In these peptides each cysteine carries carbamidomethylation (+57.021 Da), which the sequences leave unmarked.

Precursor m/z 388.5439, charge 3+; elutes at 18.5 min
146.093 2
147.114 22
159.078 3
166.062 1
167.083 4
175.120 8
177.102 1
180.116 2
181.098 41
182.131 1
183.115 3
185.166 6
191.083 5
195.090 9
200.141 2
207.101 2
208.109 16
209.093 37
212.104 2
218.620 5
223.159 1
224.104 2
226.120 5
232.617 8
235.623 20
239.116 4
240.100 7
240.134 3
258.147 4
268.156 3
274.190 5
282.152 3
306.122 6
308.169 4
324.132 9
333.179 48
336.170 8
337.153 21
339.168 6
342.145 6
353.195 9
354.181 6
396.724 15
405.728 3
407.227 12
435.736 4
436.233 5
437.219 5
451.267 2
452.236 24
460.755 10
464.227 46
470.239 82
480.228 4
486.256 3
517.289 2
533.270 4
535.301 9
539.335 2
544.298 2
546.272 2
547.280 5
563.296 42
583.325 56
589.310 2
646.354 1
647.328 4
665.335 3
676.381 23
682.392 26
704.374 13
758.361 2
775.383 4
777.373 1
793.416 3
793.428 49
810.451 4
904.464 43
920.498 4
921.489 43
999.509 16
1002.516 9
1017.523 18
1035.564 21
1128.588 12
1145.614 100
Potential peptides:
* QPQQVIHGEK, 99%
Mods: none; Elemental formula: C50H82N16O16; Calculated mass: 1162.6095 Da; Mass error: +0.3 ppm; Protein match: Integrin alpha-3 (ITGA3, P26006); Residues: 412-421; Measured neutral mass: 1162.610 Da; Order taken from the database: G8-E9
Peak labels: y4+ (470.239) | y5+ (583.325) | y7-NH3+ (793.428) | y3+ (333.179) | b4-H2O+ (464.227) | y8-NH3+ (921.489) | b5-H2O+ (563.296) | b2-NH3+ (209.093) | y6+ (682.392) | b6-H2O+ (676.381) | y1+ (147.114) | y9+ (1035.564) | b3-NH3+ (337.153) | y4++ (235.623) | b9+ (1017.523) | b2-H2O+ (208.109) | b9-H2O+ (999.509) | y7-H2O++ (396.724) | b7-H2O++ (407.227) | y8-H2O++ (460.755) | internal HG (195.090) | internal HGE (324.132) | b3-H2O+ (336.170) | internal HGE-H2O (306.122) | b3+ (354.181) | b2+ (226.120) | b8-H2O++ M+1 (436.233) | internal IHGE (437.219) | y2-H2O+ (258.147) | b8-H2O++ (435.736) | y8-H2O+ (920.498) | y7+ (810.451) | y7++ (405.728)

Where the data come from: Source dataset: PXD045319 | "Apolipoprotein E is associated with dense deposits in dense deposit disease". Biological source: Homo sapiens. Sample details: material: laser-microdissected glomeruli (FFPE kidney biopsy); clinical group: C3 glomerulonephritis. Digestion protease: trypsin.